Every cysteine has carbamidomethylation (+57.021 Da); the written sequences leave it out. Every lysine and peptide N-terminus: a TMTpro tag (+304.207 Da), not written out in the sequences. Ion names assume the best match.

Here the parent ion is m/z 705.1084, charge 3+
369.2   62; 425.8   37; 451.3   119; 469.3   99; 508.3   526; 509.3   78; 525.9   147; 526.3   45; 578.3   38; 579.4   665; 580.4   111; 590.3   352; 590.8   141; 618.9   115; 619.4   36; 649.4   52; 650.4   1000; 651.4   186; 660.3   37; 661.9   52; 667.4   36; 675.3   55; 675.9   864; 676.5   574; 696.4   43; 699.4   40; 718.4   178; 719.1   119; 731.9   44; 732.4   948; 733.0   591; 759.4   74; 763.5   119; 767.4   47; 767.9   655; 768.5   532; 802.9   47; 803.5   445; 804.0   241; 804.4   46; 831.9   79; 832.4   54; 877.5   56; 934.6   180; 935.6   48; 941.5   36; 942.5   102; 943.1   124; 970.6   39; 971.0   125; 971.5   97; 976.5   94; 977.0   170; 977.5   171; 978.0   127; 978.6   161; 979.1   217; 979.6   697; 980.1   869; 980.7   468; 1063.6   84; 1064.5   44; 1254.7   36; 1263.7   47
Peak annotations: 451.3 y(1); 508.3 y(2); 579.4 y(3); 650.4 y(4); 763.5 y(5); 877.5 y(6); 934.6 y(7); 1063.6 y(8); 1263.7 y(10); 425.8 b(2) 2+; 469.3 b(3) 2+; 525.9 b(4) 2+; 590.3 b(5) 2+; 618.9 b(6) 2+; 675.9 b(7) 2+; 732.4 b(8) 2+; 767.9 b(9) 2+; 803.5 b(10) 2+; 831.9 b(11) 2+; 509.3 y(2) isotope; 580.4 y(3) isotope; 651.4 y(4) isotope; 935.6 y(7) isotope; 1064.5 y(8) isotope
Sequence: KISIEGNIAAGK
Probability: 99%
Modifications: only the fixed ones
Formula: C76[13C]21H168N18[15N]6O26
Monoisotopic mass: 2112.3088 Da
Error: -2.6 ppm
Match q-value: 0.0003
Source protein: Deoxycytidine kinase (DCK, P27707)
Observed mass: 2112.303 Da
Stretches of unproven order: K1-I2

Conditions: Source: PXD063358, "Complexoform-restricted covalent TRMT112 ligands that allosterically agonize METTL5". Sample organism: Homo sapiens. Chemical proteomic (activity-based protein profiling) study of bicyclopyrrolidine acrylamide stereoprobes to find proteins they engage stereoselectively in human cancer cells, leading to a TRMT112 ligand that acts only in the METTL5 complex. These runs are fractions of one TMT multiplex from protein-directed ABPP in Ramos cells pretreated with non-alkyne competitors or DMSO and then with stereomatched alkyne probes. Sample details: strain: Ramos; material: cells; extract: streptavidin enrichment of probe-labelled proteins (protein-directed ABPP); method: TMT multiplex, MS3, Orbitrap; multiplexed conditions: DMSO or competitors FWG-1A, FWG-1B, FWG-2A, FWG-2B (50 µM, 3 h) followed by alkyne probes FWG-3A, FWG-3B, FWG-4A, FWG-4B (10 µM, 1 h); fraction: 09. The digesting enzyme was trypsin. The technique used to fragment the peptides was CID. Expect fragment mass errors of up to 0.5 m/z.